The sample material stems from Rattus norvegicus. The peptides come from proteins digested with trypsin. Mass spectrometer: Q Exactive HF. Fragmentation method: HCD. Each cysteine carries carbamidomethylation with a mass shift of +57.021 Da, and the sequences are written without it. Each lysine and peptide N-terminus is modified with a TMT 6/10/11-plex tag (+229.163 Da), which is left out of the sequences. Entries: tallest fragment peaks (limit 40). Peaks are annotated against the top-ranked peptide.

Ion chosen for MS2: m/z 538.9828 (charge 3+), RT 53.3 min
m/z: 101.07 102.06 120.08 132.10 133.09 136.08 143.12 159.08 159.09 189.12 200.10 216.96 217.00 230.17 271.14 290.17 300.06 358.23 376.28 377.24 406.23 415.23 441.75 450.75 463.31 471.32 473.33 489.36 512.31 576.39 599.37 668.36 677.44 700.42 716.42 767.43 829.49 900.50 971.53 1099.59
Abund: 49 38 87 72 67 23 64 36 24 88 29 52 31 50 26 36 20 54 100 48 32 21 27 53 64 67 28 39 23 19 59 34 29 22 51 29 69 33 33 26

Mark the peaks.
101.07 imm. Q, 102.06 imm. E, 132.10 y1, 189.12 y2, 230.17 whole tag, 271.14 int AAQ, 290.17 y3, 358.23 b1, 471.32 b2, 599.37 b3, 700.42 b4, 900.50 b6, 971.53 b7, 1099.59 b8

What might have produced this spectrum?
QIQTEAAQLLTGL - 0.99

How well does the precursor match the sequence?
The error is +4.6 ppm, given a calculated m/z of 538.9803.

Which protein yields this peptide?
Regulator of microtubule dynamics protein 1 (Rmdn1, Q4G069), residues 298 to 310.

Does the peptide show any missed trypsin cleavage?
No site was missed.